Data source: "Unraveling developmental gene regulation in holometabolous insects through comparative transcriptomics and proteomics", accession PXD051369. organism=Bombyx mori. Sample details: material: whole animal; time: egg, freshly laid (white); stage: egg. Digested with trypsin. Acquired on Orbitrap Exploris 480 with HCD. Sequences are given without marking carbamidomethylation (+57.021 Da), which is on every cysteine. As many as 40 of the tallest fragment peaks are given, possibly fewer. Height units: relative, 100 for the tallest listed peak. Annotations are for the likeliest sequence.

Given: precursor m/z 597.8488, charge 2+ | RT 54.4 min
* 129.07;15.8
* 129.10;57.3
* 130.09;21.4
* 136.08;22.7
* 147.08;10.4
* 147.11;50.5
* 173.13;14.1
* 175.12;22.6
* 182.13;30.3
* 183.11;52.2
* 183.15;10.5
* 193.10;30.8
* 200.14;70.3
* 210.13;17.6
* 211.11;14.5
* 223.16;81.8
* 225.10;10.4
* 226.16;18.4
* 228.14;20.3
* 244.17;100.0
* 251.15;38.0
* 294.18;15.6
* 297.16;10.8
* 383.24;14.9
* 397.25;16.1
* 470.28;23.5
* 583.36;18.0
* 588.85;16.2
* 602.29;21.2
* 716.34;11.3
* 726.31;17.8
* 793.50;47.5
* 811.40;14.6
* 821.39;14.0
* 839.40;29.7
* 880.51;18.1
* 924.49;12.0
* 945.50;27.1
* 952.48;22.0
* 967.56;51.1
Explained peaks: 147.11 y1+ +K; 383.24 y3+ +HV; 470.28 y4+ +S; 583.36 y5+ +L; 793.50 y7+ +PL; 397.25 y7++; 967.56 y9+ +SS; 228.14 b2+ +QV; 129.10 y1-H2O+; 130.09 y1-NH3+; 210.13 b2-H2O+; 211.11 b2-NH3+; 297.16 b3-H2O+; 200.14 a2+; 588.85 p-H2O++
Match: QVSSPLLSHVK
Confidence: secure, 99%
PTMs: none | Chemical formula: C53H91N15O16 | Calculated monoisotopic mass: 1193.6768 Da | Backbone bonds with an ion: 6 of 10 | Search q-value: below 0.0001 | Residues the ladder does not order: Q1-V2, P5-L6, H9-V10